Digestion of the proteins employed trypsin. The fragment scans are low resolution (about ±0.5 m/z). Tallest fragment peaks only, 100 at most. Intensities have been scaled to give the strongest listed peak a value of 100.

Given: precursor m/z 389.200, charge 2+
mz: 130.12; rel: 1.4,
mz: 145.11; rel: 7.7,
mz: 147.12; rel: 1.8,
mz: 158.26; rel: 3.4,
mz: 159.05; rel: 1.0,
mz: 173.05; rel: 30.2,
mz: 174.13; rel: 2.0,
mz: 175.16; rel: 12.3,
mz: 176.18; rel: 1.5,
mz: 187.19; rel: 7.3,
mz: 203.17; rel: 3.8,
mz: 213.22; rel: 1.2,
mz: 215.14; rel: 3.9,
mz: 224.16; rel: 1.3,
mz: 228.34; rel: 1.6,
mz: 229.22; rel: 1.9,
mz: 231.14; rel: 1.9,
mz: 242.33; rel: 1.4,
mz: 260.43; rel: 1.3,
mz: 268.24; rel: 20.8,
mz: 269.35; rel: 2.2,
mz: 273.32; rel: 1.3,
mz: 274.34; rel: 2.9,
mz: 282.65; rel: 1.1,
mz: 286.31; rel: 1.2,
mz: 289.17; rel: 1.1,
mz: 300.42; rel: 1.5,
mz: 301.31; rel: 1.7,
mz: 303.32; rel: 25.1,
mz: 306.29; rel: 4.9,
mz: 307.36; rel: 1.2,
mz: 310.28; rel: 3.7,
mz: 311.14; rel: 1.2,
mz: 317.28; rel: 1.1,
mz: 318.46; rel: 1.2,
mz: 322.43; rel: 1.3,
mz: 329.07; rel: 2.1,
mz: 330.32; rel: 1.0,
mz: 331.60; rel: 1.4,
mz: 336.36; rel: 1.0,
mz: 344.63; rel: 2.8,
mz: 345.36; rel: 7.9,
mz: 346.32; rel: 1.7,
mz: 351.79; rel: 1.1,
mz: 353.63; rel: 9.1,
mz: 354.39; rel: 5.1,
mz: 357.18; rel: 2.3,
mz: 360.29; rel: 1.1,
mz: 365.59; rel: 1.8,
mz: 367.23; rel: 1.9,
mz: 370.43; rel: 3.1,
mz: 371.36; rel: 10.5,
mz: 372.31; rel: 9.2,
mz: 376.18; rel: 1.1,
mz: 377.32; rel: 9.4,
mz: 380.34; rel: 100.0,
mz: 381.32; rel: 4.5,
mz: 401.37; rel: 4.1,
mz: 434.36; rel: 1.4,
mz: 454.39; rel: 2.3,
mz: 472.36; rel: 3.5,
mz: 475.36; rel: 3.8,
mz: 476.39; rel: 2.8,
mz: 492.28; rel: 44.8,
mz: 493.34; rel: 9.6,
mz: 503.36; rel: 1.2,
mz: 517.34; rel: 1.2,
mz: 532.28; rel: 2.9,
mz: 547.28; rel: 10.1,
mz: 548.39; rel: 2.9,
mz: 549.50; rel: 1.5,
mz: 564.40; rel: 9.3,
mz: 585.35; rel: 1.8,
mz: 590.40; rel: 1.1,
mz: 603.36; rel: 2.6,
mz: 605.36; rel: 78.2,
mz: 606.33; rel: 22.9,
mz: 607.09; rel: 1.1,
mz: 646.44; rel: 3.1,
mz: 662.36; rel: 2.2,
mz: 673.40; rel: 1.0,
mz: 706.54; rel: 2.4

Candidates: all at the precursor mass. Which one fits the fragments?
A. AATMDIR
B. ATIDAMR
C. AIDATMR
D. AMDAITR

Candidate B, ATIDAMR. Matches (b and y ions) = 5 for A, 13 for B, 8 for C and 7 for D.

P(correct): 99%
Peak assignments: 175.16 (y1), 306.29 (y2), 377.32 (y3), 492.28 (y4), 605.36 (y5), 303.32 (y5(2+)), 706.54 (y6), 353.63 (y6(2+)), 173.05 (b2), 401.37 (b4), 472.36 (b5), 603.36 (b6), 268.24 (b3-H2O), 454.39 (b5-H2O), 145.11 (a2), 380.34 (p-H2O(2+)), 493.34 (y4 iso1), 606.33 (y5 iso1)